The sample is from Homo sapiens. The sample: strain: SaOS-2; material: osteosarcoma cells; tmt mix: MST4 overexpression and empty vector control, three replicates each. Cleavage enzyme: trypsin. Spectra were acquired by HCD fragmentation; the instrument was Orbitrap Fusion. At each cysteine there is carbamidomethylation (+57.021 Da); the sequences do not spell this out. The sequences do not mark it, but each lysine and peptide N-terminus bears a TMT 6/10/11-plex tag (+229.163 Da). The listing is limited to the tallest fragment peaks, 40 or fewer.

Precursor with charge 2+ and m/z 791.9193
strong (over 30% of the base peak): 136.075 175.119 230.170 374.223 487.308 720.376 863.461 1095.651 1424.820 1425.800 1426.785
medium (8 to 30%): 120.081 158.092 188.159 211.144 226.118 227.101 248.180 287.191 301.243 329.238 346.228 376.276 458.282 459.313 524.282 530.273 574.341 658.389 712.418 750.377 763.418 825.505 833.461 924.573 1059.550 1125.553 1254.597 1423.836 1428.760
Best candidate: VEFDLPEYSVR
Probability: 99%
Modifications: only the fixed ones; Error: -0.1 ppm; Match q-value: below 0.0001; Protein: Sorting nexin-30 (SNX30, Q5VWJ9); Stretches of unproven order: F3-D4, P6-E7, Y8-V10
Assignments:
175.119 → y1
524.282 → y4
750.377 → y6
863.461 → y7
1125.553 → y9
1254.597 → y10
329.238 → b1
458.282 → b2
720.376 → b4
833.461 → b5
1059.550 → b7
158.092 → y1-NH3
301.243 → a1
120.081 → immonium F
136.075 → immonium Y
230.170 → tag ion